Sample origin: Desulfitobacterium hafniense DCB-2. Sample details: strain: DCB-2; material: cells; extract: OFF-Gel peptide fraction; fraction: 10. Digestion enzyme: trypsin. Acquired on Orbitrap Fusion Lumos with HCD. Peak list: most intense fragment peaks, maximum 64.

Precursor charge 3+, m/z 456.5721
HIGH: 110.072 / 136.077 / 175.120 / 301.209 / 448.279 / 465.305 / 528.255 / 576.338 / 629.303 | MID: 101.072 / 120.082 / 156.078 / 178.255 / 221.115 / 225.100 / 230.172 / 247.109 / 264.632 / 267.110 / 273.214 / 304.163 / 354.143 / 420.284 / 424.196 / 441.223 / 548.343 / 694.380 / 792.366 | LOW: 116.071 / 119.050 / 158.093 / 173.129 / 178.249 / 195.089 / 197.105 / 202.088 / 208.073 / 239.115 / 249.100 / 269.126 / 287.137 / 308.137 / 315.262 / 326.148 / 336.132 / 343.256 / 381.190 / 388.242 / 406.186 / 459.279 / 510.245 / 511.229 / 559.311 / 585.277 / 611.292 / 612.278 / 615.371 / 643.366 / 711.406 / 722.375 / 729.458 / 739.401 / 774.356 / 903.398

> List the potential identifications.
* [TMT6plex]-AFQYTSHER (99%)

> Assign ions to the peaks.
immonium Q at 101.072, immonium H at 110.072, immonium F at 120.082, immonium Y at 136.077, y1-NH3 at 158.093, y1 at 175.120, internal SH-CO at 197.105, y3^2 at 221.115, internal SH at 225.100, whole tag at 230.172, internal HE-CO at 239.115, internal HE-H2O at 249.100, y4^2 at 264.632, internal HE at 267.110, a1 at 273.214, y2-NH3 at 287.137, b1 at 301.209, y2 at 304.163, internal TSH-H2O at 308.137, internal TSH at 326.148, internal SHE-H2O at 336.132, internal SHE at 354.143, a2 at 420.284, y3-NH3 at 424.196, y3 at 441.223, b2 at 448.279, y4-H2O at 510.245, y4-NH3 at 511.229, y4 at 528.255, a3 at 548.343, b3-NH3 at 559.311, b3 at 576.338, y5-H2O at 611.292, y5-NH3 at 612.278, y5 at 629.303, a4 at 711.406, b4-NH3 at 722.375, b4 at 739.401, y6-H2O at 774.356, y6 at 792.366, y7-NH3 at 903.398